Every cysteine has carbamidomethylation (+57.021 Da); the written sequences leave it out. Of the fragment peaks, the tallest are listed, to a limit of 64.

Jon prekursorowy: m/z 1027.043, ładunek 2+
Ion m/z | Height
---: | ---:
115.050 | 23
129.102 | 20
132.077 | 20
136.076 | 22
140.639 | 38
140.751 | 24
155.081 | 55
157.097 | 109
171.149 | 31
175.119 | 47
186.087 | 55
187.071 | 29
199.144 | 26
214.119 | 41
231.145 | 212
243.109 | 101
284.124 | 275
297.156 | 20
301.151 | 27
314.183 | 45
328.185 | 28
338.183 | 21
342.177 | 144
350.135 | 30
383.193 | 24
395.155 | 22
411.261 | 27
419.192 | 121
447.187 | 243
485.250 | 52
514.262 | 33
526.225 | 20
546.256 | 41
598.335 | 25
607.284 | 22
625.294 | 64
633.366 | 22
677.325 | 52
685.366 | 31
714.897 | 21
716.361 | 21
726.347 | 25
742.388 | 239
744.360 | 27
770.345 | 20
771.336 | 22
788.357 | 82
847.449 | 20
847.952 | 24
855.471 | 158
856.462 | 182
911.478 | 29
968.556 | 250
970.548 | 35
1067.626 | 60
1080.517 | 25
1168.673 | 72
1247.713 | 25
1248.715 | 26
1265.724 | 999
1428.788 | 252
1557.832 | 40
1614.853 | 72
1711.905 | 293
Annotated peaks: {"115.050": "int(GG)", "129.102": "a2", "136.076": "immonium Y", "155.081": "int(PG)", "157.097": "b2", "175.119": "y1", "186.087": "int(GQ)", "187.071": "int(GE)", "214.119": "b3", "243.109": "int(GGQ)", "284.124": "int(PGE)", "314.183": "a4", "338.183": "y2", "342.177": "b4", "350.135": "int(GEY)", "411.261": "int(PTVL)", "447.187": "int(PGEY)", "485.250": "y3", "598.335": "y4", "607.284": "b7-H2O", "625.294": "b7", "633.366": "y11 2+", "685.366": "y5", "714.897": "y12 2+", "742.388": "y6", "770.345": "b8-H2O", "771.336": "b8-NH3", "788.357": "b8", "847.449": "y15-H2O 2+", "847.952": "y15-H2O 2+ isotope", "855.471": "y7", "856.462": "y15 2+", "911.478": "y16-H2O 2+", "968.556": "y8", "1067.626": "y9", "1168.673": "y10", "1247.713": "y11-H2O", "1248.715": "y11-H2O isotope", "1265.724": "y11", "1428.788": "y12", "1557.832": "y13", "1614.853": "y14", "1711.905": "y15"}
Plausible peptides:
1) VGGQPGEYPTVLIGSIFYR, firm
Modifications: none | Chemical formula: C96H145N23O27 | Calculated mass: 2052.0680 Da | Share of listed intensity explained: 83% | Cleavages seen: 17 of 18 | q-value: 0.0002 | Residues the ladder does not order: V1-G2

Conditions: Peptides were produced with trypsin as the protease. The measurements used Orbitrap Exploris 480 as the mass spectrometer and HCD for fragmentation.